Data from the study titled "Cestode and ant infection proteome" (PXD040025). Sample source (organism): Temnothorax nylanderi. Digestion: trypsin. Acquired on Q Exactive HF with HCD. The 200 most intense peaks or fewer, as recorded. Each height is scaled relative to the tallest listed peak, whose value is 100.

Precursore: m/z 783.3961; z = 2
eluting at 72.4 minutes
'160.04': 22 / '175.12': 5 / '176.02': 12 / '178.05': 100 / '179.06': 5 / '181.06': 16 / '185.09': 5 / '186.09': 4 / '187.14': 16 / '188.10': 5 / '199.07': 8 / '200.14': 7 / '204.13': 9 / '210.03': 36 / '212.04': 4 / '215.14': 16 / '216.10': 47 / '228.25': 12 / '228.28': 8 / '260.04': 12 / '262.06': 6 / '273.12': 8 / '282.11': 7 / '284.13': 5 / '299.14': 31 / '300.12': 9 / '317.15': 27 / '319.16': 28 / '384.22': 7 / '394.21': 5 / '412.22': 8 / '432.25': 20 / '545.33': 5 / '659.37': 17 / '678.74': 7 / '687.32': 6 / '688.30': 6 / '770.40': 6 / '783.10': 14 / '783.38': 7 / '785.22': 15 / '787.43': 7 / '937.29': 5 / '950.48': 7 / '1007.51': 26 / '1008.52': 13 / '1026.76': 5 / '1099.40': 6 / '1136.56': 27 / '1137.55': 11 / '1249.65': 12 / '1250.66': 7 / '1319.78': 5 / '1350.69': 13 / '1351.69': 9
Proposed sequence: SQTLEGYQNLIDK(cam) (50%); alternatively SQTLEGYQNLID(cam)K (25%)
Positional isomers that this scan does not fully resolve.
Observed mass: 1564.778 Da
Peak annotations for the first candidate:
| m/z | ion |
|---|---|
| 204.13 | y1 |
| 319.16 | y2 |
| 432.25 | y3 |
| 545.33 | y4 |
| 659.37 | y5 |
| 787.43 | y6 |
| 950.48 | y7 |
| 1007.51 | y8 |
| 1136.56 | y9 |
| 1249.65 | y10 |
| 1350.69 | y11 |
| 216.10 | b2 |
| 317.15 | b3 |
| 770.40 | y6-17 |
| 199.07 | b2-17 |
| 299.14 | b3-18 |
| 300.12 | b3-17 |
| 412.22 | b4-18 |
| 188.10 | a2 |
| 187.14 | int(TL-28) |
| 215.14 | int(TL) |
| 1008.52 | y8+i |
| 1137.55 | y9+i |
| 1250.66 | y10+i |
| 1351.69 | y11+i |